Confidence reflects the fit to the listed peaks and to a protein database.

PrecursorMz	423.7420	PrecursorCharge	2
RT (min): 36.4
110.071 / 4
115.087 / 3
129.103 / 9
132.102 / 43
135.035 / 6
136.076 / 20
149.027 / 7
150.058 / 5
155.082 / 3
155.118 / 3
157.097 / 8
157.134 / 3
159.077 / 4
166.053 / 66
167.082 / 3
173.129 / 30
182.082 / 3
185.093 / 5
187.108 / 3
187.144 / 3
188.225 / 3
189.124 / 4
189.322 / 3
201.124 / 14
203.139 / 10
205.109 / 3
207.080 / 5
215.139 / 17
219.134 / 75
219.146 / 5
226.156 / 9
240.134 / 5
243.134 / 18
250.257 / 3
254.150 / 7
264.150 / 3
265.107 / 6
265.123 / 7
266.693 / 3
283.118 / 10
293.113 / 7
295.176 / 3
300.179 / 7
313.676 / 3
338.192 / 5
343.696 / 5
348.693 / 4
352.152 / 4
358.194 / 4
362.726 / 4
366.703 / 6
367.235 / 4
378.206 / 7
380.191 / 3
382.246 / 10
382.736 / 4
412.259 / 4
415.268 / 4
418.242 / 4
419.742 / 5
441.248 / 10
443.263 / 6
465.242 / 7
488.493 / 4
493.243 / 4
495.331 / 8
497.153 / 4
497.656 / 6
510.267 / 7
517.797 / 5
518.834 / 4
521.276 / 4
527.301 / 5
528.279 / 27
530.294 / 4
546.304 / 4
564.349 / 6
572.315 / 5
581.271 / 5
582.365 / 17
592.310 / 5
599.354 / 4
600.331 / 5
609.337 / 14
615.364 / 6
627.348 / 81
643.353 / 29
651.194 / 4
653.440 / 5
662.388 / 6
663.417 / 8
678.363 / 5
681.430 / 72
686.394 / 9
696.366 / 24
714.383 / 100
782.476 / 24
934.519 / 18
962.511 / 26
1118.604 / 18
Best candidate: KPGVISVM[Oxidation]
Estimated confidence: very strong, 99%
Mods: oxidation on M8 | Elemental formula: C37H67N9O11S | Calculated mass: 845.4681 Da | Matched intensity: 20% | Bond coverage: 5 of 7 | Source protein: Collagen alpha-3(VI) chain (COL6A3, P12111) | Protein positions: 3168-3175 | Protein's organism: Homo sapiens | Precursor neutral mass: 845.469 Da | Residues whose order the peaks leave open: K1-P2, G3-V4
Peak identities: y1 (166.053) | y2-CH4SO (201.124) | b2 (226.156) | y2 (265.123) | y3 (352.152) | b4 (382.246) | y4 (465.242) | b5 (495.331) | b6-H2O (564.349) | b6 (582.365) | a7 (653.440) | b7-H2O (663.417) | b7 (681.430)

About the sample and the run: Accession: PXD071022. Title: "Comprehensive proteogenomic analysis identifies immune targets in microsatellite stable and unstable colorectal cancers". Sample from Homo sapiens. Recorded for this sample: material: primary tumor tissue (colon); clinical group: colorectal adenocarcinoma; extract: HLA class I peptides (W6/32 immunoprecipitation). Protease: none. MS/MS acquired on Orbitrap Ascend.